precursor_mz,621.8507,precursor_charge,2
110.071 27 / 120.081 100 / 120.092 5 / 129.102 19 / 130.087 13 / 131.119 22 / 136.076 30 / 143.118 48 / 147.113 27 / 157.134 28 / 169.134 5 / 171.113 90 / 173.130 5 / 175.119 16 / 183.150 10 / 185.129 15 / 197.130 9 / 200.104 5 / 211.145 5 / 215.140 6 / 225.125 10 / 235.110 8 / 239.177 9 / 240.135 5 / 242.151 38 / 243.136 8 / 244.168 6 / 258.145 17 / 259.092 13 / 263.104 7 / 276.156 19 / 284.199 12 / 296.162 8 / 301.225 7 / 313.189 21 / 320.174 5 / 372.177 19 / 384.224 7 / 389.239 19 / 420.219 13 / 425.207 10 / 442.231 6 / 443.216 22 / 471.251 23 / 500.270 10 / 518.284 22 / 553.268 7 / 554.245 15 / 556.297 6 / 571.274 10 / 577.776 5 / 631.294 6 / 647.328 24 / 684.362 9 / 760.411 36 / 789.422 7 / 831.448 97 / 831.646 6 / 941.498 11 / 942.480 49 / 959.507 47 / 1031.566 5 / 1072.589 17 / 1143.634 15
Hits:
1. VAIQALQ[+0.9840]EIEK [0.99]
Modified residues: deamidation on Q7
Monoisotopic mass: 1241.6867 Da
Mass error: +0.1 ppm
Assigned peaks:
147.11: y1
276.16: y2
389.24: y3
518.28: y4
647.33: y5
760.41: y6
831.45: y7
959.51: y8
1072.59: y9
1143.63: y10
171.11: b2
284.20: b3
129.10: y1-H2O
130.09: y1-NH3
258.15: y2-H2O
500.27: y4-H2O
941.50: y8-H2O
942.48: y8-NH3
471.25: y8-H2O(2+)
143.12: a2
157.13: internal AI-CO
185.13: internal AI
200.10: internal QA
215.14: internal LQ[+0.9840]-CO
242.15: internal IQ
243.14: internal LQ[+0.9840]
259.09: internal Q[+0.9840]E
313.19: internal AIQ
372.18: internal LQ[+0.9840]E
384.22: internal AIQA
442.23: internal QALQ[+0.9840]
443.22: internal ALQ[+0.9840]E

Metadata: The sample was prepared from Triticum aestivum. Conditions of this sample: material: protoplasts; genotype: transient expression of TaSGT1-GFP; treatment: bait TaSGT1-GFP; time: 16 h after transfection; extract: immunoprecipitation eluate. The sample was digested using trypsin. The peptide ions were fragmented by HCD.